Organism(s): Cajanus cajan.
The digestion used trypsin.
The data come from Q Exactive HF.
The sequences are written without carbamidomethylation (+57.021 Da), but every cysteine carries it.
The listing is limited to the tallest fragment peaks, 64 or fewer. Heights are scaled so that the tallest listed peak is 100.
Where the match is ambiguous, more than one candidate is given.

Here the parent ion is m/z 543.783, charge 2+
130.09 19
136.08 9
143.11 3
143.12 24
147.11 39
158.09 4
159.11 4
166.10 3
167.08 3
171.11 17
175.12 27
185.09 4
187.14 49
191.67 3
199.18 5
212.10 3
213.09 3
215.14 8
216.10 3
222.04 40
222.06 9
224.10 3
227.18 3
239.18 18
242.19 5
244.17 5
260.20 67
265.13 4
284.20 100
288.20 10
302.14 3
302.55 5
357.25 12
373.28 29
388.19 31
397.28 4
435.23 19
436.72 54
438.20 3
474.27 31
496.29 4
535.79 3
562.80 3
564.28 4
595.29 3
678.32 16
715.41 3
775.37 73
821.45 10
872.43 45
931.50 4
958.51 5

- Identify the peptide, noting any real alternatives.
  TIPPNEPYR
How sure: very high, 99%
Competing matches: -

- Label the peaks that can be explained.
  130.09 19 unassigned
136.08 9 Y immonium
143.11 3 unassigned
143.12 24 unassigned
147.11 39 unassigned
158.09 4 y1-NH3
159.11 4 unassigned
166.10 3 unassigned
167.08 3 unassigned
171.11 17 unassigned
175.12 27 y1
185.09 4 unassigned
187.14 49 a2
191.67 3 unassigned
199.18 5 unassigned
212.10 3 internal PN
213.09 3 unassigned
215.14 8 b2
216.10 3 unassigned
222.04 40 unassigned
222.06 9 unassigned
224.10 3 unassigned
227.18 3 unassigned
239.18 18 unassigned
242.19 5 unassigned
244.17 5 unassigned
260.20 67 unassigned
265.13 4 unassigned
284.20 100 a3
288.20 10 unassigned
302.14 3 unassigned
302.55 5 unassigned
357.25 12 unassigned
373.28 29 unassigned
388.19 31 y6²⁺
397.28 4 unassigned
435.23 19 y3
436.72 54 y7²⁺
438.20 3 internal PPNE
474.27 31 unassigned
496.29 4 unassigned
535.79 3 unassigned
562.80 3 unassigned
564.28 4 y4
595.29 3 unassigned
678.32 16 y5
715.41 3 unassigned
775.37 73 y6
821.45 10 unassigned
872.43 45 y7
931.50 4 unassigned
958.51 5 unassigned

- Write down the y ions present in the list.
  y1, y3, y4, y5, y6 and y7.

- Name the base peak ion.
  Ion: a3. m/z: 284.20. Corresponds to the first 3 residues (TIP), charge 1+, minus CO.